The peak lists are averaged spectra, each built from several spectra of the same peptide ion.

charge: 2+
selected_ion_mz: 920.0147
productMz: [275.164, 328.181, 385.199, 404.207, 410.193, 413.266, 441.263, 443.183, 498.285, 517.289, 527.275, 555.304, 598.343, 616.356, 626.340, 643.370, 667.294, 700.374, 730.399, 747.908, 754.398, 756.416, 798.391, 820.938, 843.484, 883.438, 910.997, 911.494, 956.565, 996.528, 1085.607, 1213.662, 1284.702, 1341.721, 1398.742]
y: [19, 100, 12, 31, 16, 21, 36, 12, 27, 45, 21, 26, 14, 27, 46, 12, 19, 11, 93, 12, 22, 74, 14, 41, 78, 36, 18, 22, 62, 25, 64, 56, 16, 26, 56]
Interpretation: VVEIGGAQELLNVLEGAK [0.99]
Mods: none
Molecular formula: C81H139N21O27
Monoisotopic mass: 1838.0149 Da
Share of listed intensity explained: 90%
Bonds covered: 14 of 17
Residues the ladder does not order: G16-K18
Assignments:
b3: 328.181
y7: 730.399
y8: 843.484
y15++: 756.416
y10: 1085.607
y9: 956.565
y14: 1398.742
y11: 1213.662
b7: 626.340
y5: 517.289
y16++: 820.938
b9: 883.438
b4: 441.263
y4: 404.207
b5: 498.285
y6: 616.356
b6: 555.304
y13: 1341.721
b10: 996.528
p-NH3++: 911.494
b8: 754.398
a4: 413.266
y3: 275.164
p-H2O++: 910.997
y12: 1284.702
y6-H2O: 598.343
y15-NH3++: 747.908

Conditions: Sample origin: Zea mays. Fragmentation was done with CID.